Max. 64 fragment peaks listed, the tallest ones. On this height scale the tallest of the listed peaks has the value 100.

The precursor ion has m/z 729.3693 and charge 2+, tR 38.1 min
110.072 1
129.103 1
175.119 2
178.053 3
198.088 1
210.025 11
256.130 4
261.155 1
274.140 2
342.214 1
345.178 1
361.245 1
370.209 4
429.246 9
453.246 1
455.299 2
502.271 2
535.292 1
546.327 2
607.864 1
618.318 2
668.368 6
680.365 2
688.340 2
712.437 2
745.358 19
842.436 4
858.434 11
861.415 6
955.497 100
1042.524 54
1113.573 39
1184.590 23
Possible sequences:
#1 SSVAASPLGGEQAAGR 0.99
Mods: none | Chemical formula: C59H100N20O23 | Matched intensity: 80% | Backbone bonds with an ion: 9 of 15 | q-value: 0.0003 | Protein: Uncharacterized protein (CHLRE_05g242858v5, A0A2K3DSE3) | Residues: 762-777 | Taxon: Chlamydomonas reinhardtii | Neutral mass: 1456.724 Da
What each peak is:
| m/z | ion |
|---|---|
| 955.497 | y10+ |
| 1042.524 | y11+ |
| 1113.573 | y12+ |
| 1184.590 | y13+ |
| 745.358 | y8+ |
| 858.434 | y9+ |
| 256.130 | b3-H2O+ |
| 688.340 | y7+ |
| 502.271 | y5+ |
| 274.140 | b3+ |
| 175.119 | y1+ |
| 345.178 | b4+ |

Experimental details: The sample derives from Chlamydomonas reinhardtii. Recorded for this sample: material: isolated lipid droplets; treatment: nitrogen starvation; genotype: abhd1-1 knockout. For digestion, trypsin was used. The instrument in this experiment was Q Exactive HF.